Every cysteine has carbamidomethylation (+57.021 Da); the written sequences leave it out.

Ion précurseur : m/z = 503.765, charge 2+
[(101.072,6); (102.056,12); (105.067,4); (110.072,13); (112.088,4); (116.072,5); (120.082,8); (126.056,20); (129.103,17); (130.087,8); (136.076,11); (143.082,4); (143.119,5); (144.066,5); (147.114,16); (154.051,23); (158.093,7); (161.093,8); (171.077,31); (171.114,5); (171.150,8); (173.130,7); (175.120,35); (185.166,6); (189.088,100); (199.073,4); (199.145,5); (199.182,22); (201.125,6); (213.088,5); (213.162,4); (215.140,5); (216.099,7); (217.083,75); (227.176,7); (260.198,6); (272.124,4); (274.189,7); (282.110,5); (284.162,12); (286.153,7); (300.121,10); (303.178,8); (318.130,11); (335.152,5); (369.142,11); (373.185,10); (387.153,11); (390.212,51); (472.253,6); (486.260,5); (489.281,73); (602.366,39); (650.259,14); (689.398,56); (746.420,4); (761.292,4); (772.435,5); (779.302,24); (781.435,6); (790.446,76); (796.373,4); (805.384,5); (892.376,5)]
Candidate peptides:
1. SETSLVSQR | near certain, 99%
Mods: none
Chemical formula: C40H71N13O17
Bonds covered: 7 of 8
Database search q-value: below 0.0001
Source protein: Acetyl-CoA carboxylase (ACC1, A0A1D8PRR7)
Residues: 478-486
Organism: Candida albicans
Neutral mass: 1005.515 Da
Order taken from the database: S1-E2
Peak assignments:
a2 189.088
y7 790.446
b2 217.083
y4 489.281
y6 689.398
y3 390.212
y5 602.366
y1 175.120
immonium E 102.056
b3 318.130
b4-H2O 387.153
b3-H2O 300.121
y3-NH3 373.185
y2 303.178
y1-NH3 158.093
y2-NH3 286.153
internal SL-CO 173.130
internal SQ 216.099
internal SL 201.125
y4-NH3 472.253
internal LV-CO 185.166
immonium Q 101.072
y7-H2O 772.435
immonium R-NH3 112.088
b2-H2O 199.073
internal LV 213.162

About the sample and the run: The sample was taken from Candida albicans. The sample: material: isolated mitochondria; extract: FASP trypsin digest. The enzyme used for digestion was trypsin. Fragmentation by HCD; spectra measured on LTQ Orbitrap Elite.